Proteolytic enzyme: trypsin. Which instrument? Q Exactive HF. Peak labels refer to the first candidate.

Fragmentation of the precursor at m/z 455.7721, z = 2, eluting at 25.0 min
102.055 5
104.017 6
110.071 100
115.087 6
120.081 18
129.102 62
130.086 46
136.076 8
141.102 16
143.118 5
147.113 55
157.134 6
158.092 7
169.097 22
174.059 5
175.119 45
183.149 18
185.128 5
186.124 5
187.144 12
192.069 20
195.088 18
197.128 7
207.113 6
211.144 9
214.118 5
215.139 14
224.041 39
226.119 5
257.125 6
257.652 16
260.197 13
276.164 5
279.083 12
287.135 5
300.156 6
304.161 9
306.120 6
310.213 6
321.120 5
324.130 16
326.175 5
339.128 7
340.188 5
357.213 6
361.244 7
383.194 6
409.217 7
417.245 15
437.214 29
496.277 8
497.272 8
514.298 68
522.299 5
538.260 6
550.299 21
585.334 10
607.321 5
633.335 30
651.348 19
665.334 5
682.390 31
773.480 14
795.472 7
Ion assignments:
m/z 147.113: y1
m/z 260.197: y2
m/z 361.244: y3
m/z 773.480: y7
m/z 195.088: b2
m/z 324.130: b3
m/z 437.214: b4
m/z 550.299: b5
m/z 651.348: b6
m/z 326.175: b6 2+
m/z 129.102: y1-H2O
m/z 130.086: y1-NH3
m/z 306.120: b3-H2O
m/z 633.335: b6-H2O
m/z 409.217: a4
m/z 300.156: internal GEI
m/z 102.055: Imm-E
m/z 110.071: Imm-H
Putative IDs:
1. HGEILTIK | 0.99
PTMs: none
Elemental formula: C41H71N11O12
Calculated monoisotopic mass: 909.5284 Da
Precursor mass error: +1.4 ppm
Share of listed intensity explained: 46%
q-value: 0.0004
Stretches of unproven order: none